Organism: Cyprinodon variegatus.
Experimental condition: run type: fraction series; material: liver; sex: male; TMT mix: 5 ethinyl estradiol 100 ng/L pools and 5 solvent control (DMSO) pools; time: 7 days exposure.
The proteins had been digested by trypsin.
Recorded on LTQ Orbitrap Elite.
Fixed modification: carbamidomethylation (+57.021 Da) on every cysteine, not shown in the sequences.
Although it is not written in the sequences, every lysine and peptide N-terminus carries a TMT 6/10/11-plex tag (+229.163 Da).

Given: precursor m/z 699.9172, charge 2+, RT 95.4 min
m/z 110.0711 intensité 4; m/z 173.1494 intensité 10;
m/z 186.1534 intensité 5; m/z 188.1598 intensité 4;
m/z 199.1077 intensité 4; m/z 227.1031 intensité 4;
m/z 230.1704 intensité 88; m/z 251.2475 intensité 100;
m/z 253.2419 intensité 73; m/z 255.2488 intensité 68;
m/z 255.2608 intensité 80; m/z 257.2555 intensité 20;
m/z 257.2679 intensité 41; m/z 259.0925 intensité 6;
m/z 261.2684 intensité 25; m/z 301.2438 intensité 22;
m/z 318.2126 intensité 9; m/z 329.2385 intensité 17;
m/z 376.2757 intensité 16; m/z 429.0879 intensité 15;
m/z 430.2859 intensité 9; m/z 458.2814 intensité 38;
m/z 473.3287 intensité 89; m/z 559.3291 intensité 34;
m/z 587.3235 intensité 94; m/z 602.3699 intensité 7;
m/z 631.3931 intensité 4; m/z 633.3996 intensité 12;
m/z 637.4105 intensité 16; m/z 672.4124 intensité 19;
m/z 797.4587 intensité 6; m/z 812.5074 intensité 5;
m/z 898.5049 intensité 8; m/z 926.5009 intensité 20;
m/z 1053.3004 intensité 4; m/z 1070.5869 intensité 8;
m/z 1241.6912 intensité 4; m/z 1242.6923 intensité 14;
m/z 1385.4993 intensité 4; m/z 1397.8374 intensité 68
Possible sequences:
1) VEELPEPK (prob. 99%)
Modified residues: only the fixed ones
Molecular formula: C58[13C]8H109N11[15N]2O19
Monoisotopic mass: 1397.8172 Da
Backbone bonds with an ion: 6 of 7
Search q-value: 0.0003
Residues whose order the peaks leave open: L4-P5
Assigned peaks: b(3) = 587.3235; y(2) = 473.3287; tag ion = 230.1704; b(2) = 458.2814; a(3) = 559.3291; a(1) = 301.2438; b(6) = 926.5009; b(1) = 329.2385; y(1) = 376.2757; a(2) = 430.2859; a(6) = 898.5049; y(7) = 1070.5869; y(3) = 602.3699; b(5) = 797.4587; y(5) = 812.5074